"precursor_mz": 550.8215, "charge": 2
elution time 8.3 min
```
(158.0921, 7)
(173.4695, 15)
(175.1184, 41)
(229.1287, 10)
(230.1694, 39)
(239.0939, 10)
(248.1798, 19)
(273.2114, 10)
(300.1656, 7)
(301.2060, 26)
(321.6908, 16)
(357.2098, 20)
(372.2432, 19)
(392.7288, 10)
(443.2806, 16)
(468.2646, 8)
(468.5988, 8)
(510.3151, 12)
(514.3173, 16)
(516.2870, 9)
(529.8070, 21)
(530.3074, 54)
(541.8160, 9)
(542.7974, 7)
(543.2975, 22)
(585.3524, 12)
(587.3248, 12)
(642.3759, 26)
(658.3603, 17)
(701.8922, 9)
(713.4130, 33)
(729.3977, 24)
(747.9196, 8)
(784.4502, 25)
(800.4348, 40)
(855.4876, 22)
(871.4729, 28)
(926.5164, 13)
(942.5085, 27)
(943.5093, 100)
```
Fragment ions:
175.1184: y1
516.2870: y6
587.3248: y7
658.3603: y8
729.3977: y9
800.4348: y10
301.2060: b1
372.2432: b2
443.2806: b3
514.3173: b4
585.3524: b5
642.3759: b6
713.4130: b7
784.4502: b8
855.4876: b9
926.5164: b10
158.0921: y1-NH3
229.1287: y2-NH3
300.1656: y3-NH3
273.2114: a1
541.8160: precursor-H2O(2+)
230.1694: whole tag
Peptide candidates:
1) (+229.16)-AAAAAGAAAAR: 0.99
Formula: C43[13C]4H82N15[15N]O14 | Theoretical neutral mass: 1099.6301 Da | Matched intensity: 52% | Cleavages seen: 10 of 10 | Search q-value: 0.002 | Residues whose order the peaks leave open: none

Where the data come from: The sample originates from Thermochaetoides thermophila. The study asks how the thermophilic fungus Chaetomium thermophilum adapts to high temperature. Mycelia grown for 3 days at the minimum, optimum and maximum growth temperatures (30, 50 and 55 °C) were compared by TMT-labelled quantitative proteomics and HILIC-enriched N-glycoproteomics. The sample: strain: CGMCC 3.17990; material: mycelium; medium: CCM medium; time: 3 days growth; temperature: 30, 50 and 55 °C mixed in one TMT set; fraction: 12. Protein digestion was performed with trypsin. Tandem mass spectra were obtained on Q Exactive Plus by means of HCD fragmentation.